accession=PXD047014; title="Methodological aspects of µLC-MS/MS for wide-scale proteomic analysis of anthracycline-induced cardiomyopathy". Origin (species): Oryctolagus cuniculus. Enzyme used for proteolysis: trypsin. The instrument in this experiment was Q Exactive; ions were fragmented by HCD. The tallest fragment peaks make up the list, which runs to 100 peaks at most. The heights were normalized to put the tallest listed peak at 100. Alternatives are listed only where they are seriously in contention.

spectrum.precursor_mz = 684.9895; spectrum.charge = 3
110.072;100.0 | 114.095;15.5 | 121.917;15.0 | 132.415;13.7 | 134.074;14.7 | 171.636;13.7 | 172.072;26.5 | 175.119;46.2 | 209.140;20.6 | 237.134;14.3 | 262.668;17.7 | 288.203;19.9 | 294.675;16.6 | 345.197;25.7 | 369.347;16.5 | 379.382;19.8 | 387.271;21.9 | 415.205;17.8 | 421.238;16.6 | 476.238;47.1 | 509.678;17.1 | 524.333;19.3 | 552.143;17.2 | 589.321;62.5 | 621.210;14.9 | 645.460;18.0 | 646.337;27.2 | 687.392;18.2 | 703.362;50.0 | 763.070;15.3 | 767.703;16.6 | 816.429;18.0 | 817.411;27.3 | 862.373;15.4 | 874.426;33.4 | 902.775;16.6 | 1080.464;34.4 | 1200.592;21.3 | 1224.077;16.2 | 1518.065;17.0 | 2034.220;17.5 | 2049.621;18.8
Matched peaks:
175.119,y1 +R
288.203,y2 +I
387.271,y3 +V
524.333,y4 +H
262.668,y4 2+
687.392,y5 +Y
816.429,y6 +E
1080.464,y8 +C(mmts)D
345.197,b1 +(tmt)-D
476.238,b2 +M
589.321,b3 +L
646.337,b4 +G
703.362,b5 +G
817.411,b6 +N
874.426,b7 +G
172.072,internal GN
209.140,internal HV-CO
237.134,internal HV
110.072,imm H
Peptide call: (tmt)-DMLGGNGVC(mmts)DEYHVIR - near certain
PTMs: a TMT 6/10/11-plex tag on the N-terminus and methylthio (MMTS) blocking on C9
Chemical formula: C83[13C]4H138N23[15N]O27S3
Calculated mass: 2051.9430 Da
Precursor mass error: +1.8 ppm
Intensity explained: 62%
Bonds covered: 14 of 15
Measured neutral mass: 2051.947 Da
Stretches of unproven order: C9-D10